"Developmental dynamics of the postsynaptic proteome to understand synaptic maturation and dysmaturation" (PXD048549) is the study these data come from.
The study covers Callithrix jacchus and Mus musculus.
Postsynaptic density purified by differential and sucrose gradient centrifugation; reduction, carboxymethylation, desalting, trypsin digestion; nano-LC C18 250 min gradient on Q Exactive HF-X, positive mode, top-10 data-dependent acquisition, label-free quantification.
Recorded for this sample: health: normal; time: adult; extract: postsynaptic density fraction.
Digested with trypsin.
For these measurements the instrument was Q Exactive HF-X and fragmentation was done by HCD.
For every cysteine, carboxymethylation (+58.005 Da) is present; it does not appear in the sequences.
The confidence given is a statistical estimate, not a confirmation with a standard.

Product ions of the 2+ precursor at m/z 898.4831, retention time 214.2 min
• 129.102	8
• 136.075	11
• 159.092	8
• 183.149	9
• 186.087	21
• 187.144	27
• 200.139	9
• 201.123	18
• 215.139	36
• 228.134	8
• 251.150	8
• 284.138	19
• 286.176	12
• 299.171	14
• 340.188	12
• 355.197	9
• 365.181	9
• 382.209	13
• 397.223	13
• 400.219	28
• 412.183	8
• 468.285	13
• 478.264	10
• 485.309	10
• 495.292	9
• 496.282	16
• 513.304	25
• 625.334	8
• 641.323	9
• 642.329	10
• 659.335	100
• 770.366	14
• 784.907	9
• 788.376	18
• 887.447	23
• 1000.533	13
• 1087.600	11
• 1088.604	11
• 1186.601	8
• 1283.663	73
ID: TLANLPWIVEPGQETK
Conf.: almost certain
Runners-up: none found
Bonds covered: 9 of 15 | Organism: Callithrix jacchus
Ions assigned: y(1)-H2O = 129.102 | imm. W = 159.092 | internal AN = 186.087 | a(2) = 187.144 | internal NL-CO = 200.139 | b(2) = 215.139 | internal NL = 228.134 | internal PW = 284.138 | b(3) = 286.176 | internal LAN = 299.171 | b(4)-H2O = 382.209 | internal LPW = 397.223 | b(4) = 400.219 | internal EPGQ = 412.183 | a(5) = 485.309 | b(5)-H2O = 495.292 | b(5) = 513.304 | internal PWIVE = 625.334 | y(6)-H2O = 641.323 | y(11)++ = 642.329 | y(6) = 659.335 | y(7)-H2O = 770.366 | y(7) = 788.376 | y(8) = 887.447 | y(9) = 1000.533 | y(10) = 1186.601 | y(11) = 1283.663